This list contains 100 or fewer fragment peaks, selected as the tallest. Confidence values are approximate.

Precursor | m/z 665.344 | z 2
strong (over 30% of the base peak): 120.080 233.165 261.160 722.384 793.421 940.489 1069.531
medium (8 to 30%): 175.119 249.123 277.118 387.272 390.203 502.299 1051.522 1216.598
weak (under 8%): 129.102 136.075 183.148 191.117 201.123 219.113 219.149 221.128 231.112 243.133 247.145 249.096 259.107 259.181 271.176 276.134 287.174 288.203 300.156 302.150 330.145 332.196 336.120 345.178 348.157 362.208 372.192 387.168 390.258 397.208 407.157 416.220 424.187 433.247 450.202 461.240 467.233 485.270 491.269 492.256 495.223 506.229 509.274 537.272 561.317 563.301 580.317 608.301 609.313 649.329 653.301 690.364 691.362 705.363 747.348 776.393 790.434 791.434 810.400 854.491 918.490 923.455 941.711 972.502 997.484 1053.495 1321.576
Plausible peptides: {"LFEFAGYDVLR": 0.99}
Modifications: none
Molecular formula: C64H92N14O17
Calculated mass: 1328.6765 Da
Bonds covered: 9 of 10
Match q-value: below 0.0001
From protein: Arginine--tRNA ligase, cytoplasmic (RARS1, P54136)
Order taken from the database: G6-Y7
Fragment annotation: {"Imm-F": 120.080, "Imm-Y": 136.075, "y1+": 175.119, "int. FA-CO": 191.117, "int. FA": 219.113, "a2+": 233.165, "int. FE-CO": 249.123, "int. FE-H2O": 259.107, "b2+": 261.160, "y2-NH3+": 271.176, "int. FAG": 276.134, "int. FE": 277.118, "y2+": 288.203, "int. EFA-H2O": 330.145, "int. GYD": 336.120, "int. EFA": 348.157, "a3+": 362.208, "b3-H2O+": 372.192, "y3+": 387.272, "b3+": 390.203, "int. AGYD": 407.157, "int. FEF": 424.187, "y4-NH3+": 485.270, "int. FEFA": 495.223, "y4+": 502.299, "a4+": 509.274, "b4+": 537.272, "a5+": 580.317, "b5+": 608.301, "y6-NH3+": 705.363, "y6+": 722.384, "y7-NH3+": 776.393, "y7+": 793.421, "y8-NH3+": 923.455, "y8+": 940.489, "y9-H2O+": 1051.522, "y9+": 1069.531, "y10+": 1216.598}

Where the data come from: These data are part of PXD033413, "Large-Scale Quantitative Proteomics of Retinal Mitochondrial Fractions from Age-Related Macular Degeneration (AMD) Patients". Species of origin: Homo sapiens. Conditions of this sample: material: retinal pigment epithelium, organelle-enriched fraction; clinical group: early AMD (Minnesota Grading System stage 2). The digesting enzyme was trypsin. Measurements were performed with Orbitrap Fusion Lumos as the instrument.